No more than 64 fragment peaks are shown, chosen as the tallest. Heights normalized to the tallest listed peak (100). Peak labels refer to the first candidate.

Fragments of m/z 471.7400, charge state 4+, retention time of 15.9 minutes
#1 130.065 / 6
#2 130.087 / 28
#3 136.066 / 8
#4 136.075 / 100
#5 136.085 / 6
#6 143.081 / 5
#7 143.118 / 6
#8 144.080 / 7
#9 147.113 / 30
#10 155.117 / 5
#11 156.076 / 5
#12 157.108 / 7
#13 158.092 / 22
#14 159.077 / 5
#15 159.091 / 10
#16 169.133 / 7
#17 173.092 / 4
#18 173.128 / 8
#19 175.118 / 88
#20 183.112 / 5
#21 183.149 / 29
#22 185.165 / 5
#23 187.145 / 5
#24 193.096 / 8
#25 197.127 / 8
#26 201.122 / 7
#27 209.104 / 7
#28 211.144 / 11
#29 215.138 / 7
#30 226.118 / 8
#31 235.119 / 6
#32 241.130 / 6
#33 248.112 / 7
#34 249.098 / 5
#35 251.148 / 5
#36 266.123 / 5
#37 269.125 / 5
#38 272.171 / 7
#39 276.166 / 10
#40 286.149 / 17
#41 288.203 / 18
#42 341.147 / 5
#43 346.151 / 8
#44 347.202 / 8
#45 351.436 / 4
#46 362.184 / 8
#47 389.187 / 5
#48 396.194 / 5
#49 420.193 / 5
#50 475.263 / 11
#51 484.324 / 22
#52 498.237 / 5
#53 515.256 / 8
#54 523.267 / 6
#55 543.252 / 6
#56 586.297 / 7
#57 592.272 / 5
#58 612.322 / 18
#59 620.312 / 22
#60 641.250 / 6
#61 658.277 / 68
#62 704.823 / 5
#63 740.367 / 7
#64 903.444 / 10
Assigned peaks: Y immonium 136.08, y1-H2O 157.11, y1-NH3 158.09, int(AT) 173.09, y1 175.12, int(LP-CO) 183.15, int(LP) 211.14, int(QH) 266.12, b2-NH3 269.13, y2 276.17, b2 286.15, y3 347.20, y6-NH3^2+ 362.18, b3-H2O 396.19, y4 475.26, a4 515.26, b4 543.25, y5 612.32, b5-NH3 641.25, b5 658.28, y6 740.37, y7 903.44
Rank 1: REQEDLPLYQHQATR (prob. 99%)
Mods: none
Elemental formula: C80H126N26O27
Mass error: +1.2 ppm
Matched intensity: 57%
Cleavages seen: 10 of 14
Source protein: InaD-like protein (PATJ, Q8NI35)
Location: 1009-1023
Taxon: Homo sapiens
Observed mass: 1882.931 Da
Order taken from the database: R1-E2, Q3-E4, L6-L8

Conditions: In terms of species, the sample is from Homo sapiens. Urinary exosomes isolated from human urine; proteins digested, peptides fractionated for deep proteome analysis; ubiquitin-remnant (K-GG) peptides enriched by immunoprecipitation; LC-MS/MS on Q Exactive. Conditions of this sample: material: urinary exosomes. Digestion of the proteins employed trypsin. Fragmented by HCD.